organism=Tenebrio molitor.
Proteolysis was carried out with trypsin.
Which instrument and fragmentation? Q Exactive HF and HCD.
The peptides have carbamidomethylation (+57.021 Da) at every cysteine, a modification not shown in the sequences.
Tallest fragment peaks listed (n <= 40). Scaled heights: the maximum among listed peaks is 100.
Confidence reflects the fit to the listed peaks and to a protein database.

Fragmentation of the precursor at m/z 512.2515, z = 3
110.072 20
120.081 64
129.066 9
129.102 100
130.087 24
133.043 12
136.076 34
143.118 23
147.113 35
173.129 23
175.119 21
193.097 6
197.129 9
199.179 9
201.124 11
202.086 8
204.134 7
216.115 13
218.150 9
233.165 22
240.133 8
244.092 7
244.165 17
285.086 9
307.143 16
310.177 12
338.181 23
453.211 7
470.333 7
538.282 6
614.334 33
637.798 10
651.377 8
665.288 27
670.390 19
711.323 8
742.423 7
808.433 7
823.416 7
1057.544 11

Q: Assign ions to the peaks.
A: 129.102 -> y1-H2O; 120.081 -> imm F; 147.113 -> y1; 614.334 -> y5; 130.087 -> y1-NH3; 233.165 -> a2; 307.143 -> y2; 133.043 -> imm C(cam); 1057.544 -> y9; 637.798 -> y11++; 742.423 -> y6

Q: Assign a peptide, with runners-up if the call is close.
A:
  IFGCGEEKPPICK: 0.99

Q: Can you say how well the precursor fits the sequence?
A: Calc. m/z 512.2513, error +0.5 ppm.

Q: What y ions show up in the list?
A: y1, y2, y5, y6, y9 and y11.

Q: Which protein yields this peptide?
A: Uncharacterized protein (GEV33_011350, A0A8J6HBU5), residues 201 to 213.

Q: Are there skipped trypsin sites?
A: There are none.